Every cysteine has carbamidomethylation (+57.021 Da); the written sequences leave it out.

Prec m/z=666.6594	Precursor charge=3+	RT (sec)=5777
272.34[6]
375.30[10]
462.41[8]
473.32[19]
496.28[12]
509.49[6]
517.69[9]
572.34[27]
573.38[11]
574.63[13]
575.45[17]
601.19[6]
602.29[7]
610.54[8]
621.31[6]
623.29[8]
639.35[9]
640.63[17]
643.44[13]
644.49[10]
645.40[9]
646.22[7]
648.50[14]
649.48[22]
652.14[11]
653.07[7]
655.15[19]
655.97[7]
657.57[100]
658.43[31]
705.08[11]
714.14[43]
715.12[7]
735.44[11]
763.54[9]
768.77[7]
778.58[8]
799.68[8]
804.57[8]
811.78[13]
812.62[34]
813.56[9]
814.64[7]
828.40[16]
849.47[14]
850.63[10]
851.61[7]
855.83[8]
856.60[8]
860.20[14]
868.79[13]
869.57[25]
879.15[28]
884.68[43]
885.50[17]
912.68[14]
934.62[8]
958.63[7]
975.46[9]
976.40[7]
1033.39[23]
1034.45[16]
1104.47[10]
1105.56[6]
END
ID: NFLSSQTGEGGANYVNALR
Probability: 0.99
Mods: none
Formula: C85H132N26O30
Theoretical neutral mass: 1996.9603 Da
Cleavages seen: 10 of 18
Ion assignments:
m/z 375.30: b3
m/z 462.41: b4
m/z 473.32: y4
m/z 517.69: y10++
m/z 572.34: y5
m/z 573.38: y5 isotope
m/z 575.45: b12++
m/z 623.29: b13-H2O++
m/z 714.14: b14++
m/z 735.44: y6
m/z 763.54: b15++
m/z 768.77: y15++
m/z 812.62: y16++
m/z 849.47: y7
m/z 855.83: b17++
m/z 868.79: y17++
m/z 912.68: b18++

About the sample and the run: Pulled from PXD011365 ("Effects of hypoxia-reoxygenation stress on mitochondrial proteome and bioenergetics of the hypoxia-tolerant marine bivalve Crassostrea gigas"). The sample was taken from Magallana gigas. Conditions of this sample: material: gill mitochondria; extract: phosphoprotein-enriched mitochondrial proteins. The proteins had been digested by trypsin. Acquired with CID fragmentation. Expect fragment mass errors of up to 0.5 m/z.